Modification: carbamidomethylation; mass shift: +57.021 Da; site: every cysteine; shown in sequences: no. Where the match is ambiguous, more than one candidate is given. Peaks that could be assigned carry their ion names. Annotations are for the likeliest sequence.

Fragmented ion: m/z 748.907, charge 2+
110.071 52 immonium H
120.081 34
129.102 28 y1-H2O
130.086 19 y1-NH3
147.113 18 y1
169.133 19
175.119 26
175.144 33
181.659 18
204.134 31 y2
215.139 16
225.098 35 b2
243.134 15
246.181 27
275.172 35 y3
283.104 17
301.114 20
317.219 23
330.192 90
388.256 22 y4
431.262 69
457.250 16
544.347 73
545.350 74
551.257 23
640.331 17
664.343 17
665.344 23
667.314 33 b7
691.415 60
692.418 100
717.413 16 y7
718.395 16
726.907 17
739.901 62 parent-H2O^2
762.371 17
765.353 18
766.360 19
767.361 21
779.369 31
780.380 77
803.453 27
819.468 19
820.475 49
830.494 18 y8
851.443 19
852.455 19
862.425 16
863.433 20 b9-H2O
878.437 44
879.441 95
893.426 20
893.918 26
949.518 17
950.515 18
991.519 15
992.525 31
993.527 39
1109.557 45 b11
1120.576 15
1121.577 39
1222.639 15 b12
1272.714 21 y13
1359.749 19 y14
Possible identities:
1. HSGTNAVLTLDIAGK, 99%
Mods: none
Explained intensity: 24%
Backbone bonds with an ion: 8 of 14
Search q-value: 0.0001

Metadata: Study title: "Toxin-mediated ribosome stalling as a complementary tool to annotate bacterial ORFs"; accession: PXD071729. The sample originates from Mycobacterium tuberculosis H37Rv. Cleavage enzyme: trypsin. Acquisition instrument: Orbitrap Eclipse.